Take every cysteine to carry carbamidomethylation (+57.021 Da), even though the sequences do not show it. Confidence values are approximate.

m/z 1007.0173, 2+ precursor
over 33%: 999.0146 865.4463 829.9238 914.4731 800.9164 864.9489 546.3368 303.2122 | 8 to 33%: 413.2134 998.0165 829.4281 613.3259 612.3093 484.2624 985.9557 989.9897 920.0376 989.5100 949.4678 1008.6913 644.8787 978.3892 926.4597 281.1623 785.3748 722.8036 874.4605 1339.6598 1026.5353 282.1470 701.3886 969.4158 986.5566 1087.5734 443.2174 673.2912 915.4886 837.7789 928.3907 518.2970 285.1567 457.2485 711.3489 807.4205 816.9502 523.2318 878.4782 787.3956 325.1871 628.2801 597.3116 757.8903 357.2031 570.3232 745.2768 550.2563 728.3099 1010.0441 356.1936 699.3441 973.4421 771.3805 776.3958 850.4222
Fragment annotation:
865.45	y16 2+ M+1
914.47	y17 2+
800.92	y14 2+
864.95	y16 2+
303.21	y2
413.21	b5
998.02	p-H2O 2+
829.43	y15 2+
612.31	b7
926.46	b10
874.46	y7
1339.66	b14
1087.57	y9
285.16	b3
356.19	b4
699.34	b8
Peptide matches:
- GQVAGAQSNLVNAEEELKR (99%)
Chemical formula: C83H141N27O31
Monoisotopic mass: 2012.0287 Da
Error: -4.3 ppm
Matched intensity: 34%
Cleavages seen: 10 of 18
Precursor neutral mass: 2012.020 Da
Order not shown by the fragments: G1-Q2, A6-Q7, N9-L10, V11-N12, A13-E14, E15-L17, K18-R19

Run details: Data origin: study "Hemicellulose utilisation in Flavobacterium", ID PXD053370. The sample was sourced from Flavobacterium sp. F52. Sample conditions: strain: DSM2064 (UW101); material: whole cells; medium: minimal A medium with xyloglucan. Peptides were generated by digestion with trypsin. Data were collected on Orbitrap Fusion.